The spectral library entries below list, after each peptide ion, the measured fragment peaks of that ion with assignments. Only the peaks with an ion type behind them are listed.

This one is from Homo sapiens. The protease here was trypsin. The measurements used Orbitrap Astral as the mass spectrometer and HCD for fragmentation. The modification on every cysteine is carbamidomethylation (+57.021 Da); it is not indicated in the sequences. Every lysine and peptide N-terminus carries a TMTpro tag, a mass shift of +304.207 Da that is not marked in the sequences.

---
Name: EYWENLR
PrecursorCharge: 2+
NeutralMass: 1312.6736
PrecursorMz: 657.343
peak_mz: [136.0763,158.0919,159.0915,175.1190,271.1770,288.2021,305.2140,385.2187,402.2458,406.2607,434.2554,569.3233,597.3190,717.3663,783.4004,880.4304,912.4382,1009.4654,1026.4812]
intensity: [80,235,305,999,99,118,75,224,517,114,369,131,495,92,397,788,168,83,339]
ann: ["imm. Y","y1-NH3","imm. W","y1","y2-NH3","y2","intact tag","y3-NH3","y3","a1","b1","a2","b2","y5","b3","y6","b4","b5-NH3","b5"]
P(correct): 0.99

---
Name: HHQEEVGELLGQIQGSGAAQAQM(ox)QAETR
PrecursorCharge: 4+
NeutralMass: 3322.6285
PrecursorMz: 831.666
peak_mz: [169.0613,186.0878,187.0711,202.0810,276.1665,299.1707,305.2135,354.1973,418.7185,442.2781,476.2452,483.2401,524.2618,532.7751,561.2855,579.3279,604.2942,625.8079,654.0069,673.3375,682.3467,707.3877,738.8900,767.4043,950.4297,952.0128,1149.5365,1277.5825,1346.6292,1421.6489]
intensity: [56,46,54,57,81,51,218,85,145,48,62,223,82,205,219,68,45,863,45,129,999,56,181,117,85,54,58,54,92,82]
ann: ["int. GE-H2O","int. GQ","int. GE","int. GSG","y2","int. LGQ","intact tag","b3++","b4++","b1","y4","b5++","b6-NH3++","b6++","b7++","b2","y5","b8++","b15+++","b9-H2O++","b9++","b3","b10++","b11++","y8","b14++","y10","y12","y13-H2O","y14"]
P(correct): 0.99

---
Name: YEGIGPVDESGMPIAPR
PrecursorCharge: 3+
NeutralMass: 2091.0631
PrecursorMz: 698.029
peak_mz: [155.0815,175.1195,183.1485,211.1434,254.1501,272.1708,305.2139,312.1566,343.2087,369.1772,468.2821,553.3466,597.3187,654.3386,739.4324,741.4072,767.4268,824.4467,828.4383,957.4815,1072.5081,1073.5134,1390.6875]
intensity: [518,328,271,180,147,474,178,228,219,222,158,999,451,585,304,554,708,931,395,168,385,436,307]
ann: ["int. GP","y1","int. PI-CO","int. PI","int. GPV","y2","intact tag","int. PVD","y3","int. GPVD","b1","y5","b2","b3","a4","y7","b4","b5","y8","y9","y10","y10 isotope","b11-H2O"]
P(correct): 0.99

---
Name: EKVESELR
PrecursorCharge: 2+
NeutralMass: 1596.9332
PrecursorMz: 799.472
peak_mz: [157.1076,158.0925,175.1180,288.2025,305.2131,434.2580,504.2775,633.3150,655.8738,712.4161,714.3829,790.4780,790.9601,866.5532,1164.7012,1282.7479,1310.7487,1423.8279]
intensity: [252,169,866,999,325,123,769,142,198,193,196,153,169,189,289,139,184,191]
ann: ["y1-H2O","y1-NH3","y1","y2","intact tag","b1","y4","y5","b6++","b7++","y6-H2O","parent-H2O++","parent-NH3++","b2","y7","a6","b6","b7"]
P(correct): 0.99